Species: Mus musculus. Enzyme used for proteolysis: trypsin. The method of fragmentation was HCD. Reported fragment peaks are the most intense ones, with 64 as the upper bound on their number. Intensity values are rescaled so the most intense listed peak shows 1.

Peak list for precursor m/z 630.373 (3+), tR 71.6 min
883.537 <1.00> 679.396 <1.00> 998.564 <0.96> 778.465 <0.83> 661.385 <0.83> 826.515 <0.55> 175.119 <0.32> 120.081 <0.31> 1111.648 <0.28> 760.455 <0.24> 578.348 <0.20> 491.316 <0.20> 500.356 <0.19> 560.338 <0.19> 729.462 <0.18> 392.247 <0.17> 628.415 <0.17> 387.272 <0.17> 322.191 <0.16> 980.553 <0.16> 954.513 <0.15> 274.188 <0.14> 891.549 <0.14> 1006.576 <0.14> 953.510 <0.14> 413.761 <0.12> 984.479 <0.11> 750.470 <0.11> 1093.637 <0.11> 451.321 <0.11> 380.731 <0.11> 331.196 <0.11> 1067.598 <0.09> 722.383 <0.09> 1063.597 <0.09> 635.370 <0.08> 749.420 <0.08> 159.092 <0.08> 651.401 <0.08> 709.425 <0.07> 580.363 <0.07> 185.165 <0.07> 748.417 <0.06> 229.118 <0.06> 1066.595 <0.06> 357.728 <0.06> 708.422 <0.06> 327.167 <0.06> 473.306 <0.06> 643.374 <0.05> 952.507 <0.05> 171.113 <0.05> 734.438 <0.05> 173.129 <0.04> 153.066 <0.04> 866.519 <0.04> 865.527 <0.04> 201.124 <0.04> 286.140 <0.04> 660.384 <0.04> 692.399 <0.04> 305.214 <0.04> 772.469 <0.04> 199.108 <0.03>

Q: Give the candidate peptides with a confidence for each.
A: (+304.21)-SVSTVIDGPTQILVR, firm

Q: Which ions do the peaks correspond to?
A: 171.11 is internal PT-CO; 173.13 is internal TV-CO; 175.12 is y1; 199.11 is internal PT; 201.12 is internal TV; 229.12 is internal ID; 274.19 is y2; 286.14 is internal IDG; 305.21 is tag ion; 327.17 is internal PTQ; 387.27 is y3; 392.25 is b1; 413.76 is y7(2+); 473.31 is b2-H2O; 491.32 is b2; 500.36 is y4; 560.34 is b3-H2O; 578.35 is b3; 628.42 is y5; 651.40 is a4; 661.39 is b4-H2O; 679.40 is b4; 729.46 is y6; 750.47 is a5; 760.46 is b5-H2O; 778.47 is b5; 826.52 is y7; 865.53 is y8-H2O; 866.52 is y8-NH3; 883.54 is y8; 891.55 is b6; 980.55 is y9-H2O; 998.56 is y9; 1006.58 is b7; 1063.60 is b8; 1093.64 is y10-H2O; 1111.65 is y10